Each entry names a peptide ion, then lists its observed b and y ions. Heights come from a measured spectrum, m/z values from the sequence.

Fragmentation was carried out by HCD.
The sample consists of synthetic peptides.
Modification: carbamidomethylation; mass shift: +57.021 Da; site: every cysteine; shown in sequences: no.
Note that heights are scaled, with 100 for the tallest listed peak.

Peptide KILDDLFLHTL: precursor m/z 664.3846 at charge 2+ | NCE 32
242.186|32% <b2+>
355.270|20% <b3+>
370.208|88% <y3+>
483.293|27% <y4+>
548.313|60% <b9++>
598.837|43% <b10++>
698.408|23% <b6+>
743.445|30% <y6+>
845.477|32% <b7+>
958.561|100% <b8+>
973.499|44% <y8+>
1086.583|92% <y9+>
1199.667|32% <y10+>

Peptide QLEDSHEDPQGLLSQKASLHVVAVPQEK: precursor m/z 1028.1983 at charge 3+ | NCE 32
147.113|6% <y1+>
242.150|3% <b2+>
276.155|11% <y2+>
404.214|3% <y3+>
501.267|100% <y4+>
600.335|7% <y5+>
618.760|8% <b11++>
671.372|10% <y6+>
770.441|11% <y7+>
869.509|7% <y8+>
903.437|4% <b16++>
954.380|12% <b8+>
1006.568|8% <y9+>
1065.108|16% <y20++>
1107.543|4% <b20++>
1206.684|7% <y11+>
1277.721|7% <y12+>
1291.664|7% <b24++>

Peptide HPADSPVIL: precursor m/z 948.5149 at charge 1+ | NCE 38
235.119|100% <b2+>
245.186|5% <y2+>
306.156|5% <b3+>
421.183|9% <b4+>
441.307|4% <y4+>
508.215|6% <b5+>
817.420|4% <b8+>

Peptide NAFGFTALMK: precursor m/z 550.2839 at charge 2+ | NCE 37
147.113|39% <y1+>
186.087|93% <b2+>
278.153|64% <y2+>
333.156|46% <b3+>
390.177|3% <b4+>
391.237|46% <y3+>
462.274|52% <y4+>
563.322|37% <y5+>
710.391|28% <y6+>
767.412|100% <y7+>
914.480|53% <y8+>
985.518|5% <y9+>